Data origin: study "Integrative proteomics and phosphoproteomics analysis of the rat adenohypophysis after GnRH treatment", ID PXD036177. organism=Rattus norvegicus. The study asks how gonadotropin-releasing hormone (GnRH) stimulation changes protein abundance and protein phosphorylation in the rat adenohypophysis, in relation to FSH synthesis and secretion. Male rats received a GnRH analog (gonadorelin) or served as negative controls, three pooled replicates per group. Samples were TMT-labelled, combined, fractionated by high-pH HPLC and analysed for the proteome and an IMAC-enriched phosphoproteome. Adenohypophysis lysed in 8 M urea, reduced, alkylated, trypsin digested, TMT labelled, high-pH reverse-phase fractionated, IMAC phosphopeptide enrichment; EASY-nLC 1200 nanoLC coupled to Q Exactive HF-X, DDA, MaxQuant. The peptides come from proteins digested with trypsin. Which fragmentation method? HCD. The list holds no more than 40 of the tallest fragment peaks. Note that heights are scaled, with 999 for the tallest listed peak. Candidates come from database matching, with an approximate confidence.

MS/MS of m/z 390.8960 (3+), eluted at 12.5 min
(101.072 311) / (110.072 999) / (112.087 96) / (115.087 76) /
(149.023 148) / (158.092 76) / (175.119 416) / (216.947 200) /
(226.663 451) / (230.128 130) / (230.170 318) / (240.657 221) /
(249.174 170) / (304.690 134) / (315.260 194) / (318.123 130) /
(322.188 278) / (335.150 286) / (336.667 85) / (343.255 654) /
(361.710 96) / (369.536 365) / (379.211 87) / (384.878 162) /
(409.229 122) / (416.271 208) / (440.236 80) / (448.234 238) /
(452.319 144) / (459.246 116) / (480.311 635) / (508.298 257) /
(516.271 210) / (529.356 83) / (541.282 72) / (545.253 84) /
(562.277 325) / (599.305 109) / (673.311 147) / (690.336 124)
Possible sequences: {"(+229.16)-SVLTTHQR": 0.90}
Calculated monoisotopic mass: 1169.6720 Da
Mass error: -4.9 ppm
Explained intensity: 29%
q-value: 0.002
Order not shown by the fragments: S1-V2, H6-Q7
Marked peaks: 101.072 = imm Q | 110.072 = imm H | 112.087 = imm R-NH3 | 158.092 = y(1)-NH3 | 175.119 = y(1) | 230.170 = cleaved tag | 416.271 = b(2) | 440.236 = y(3) | 529.356 = b(3) | 541.282 = y(4)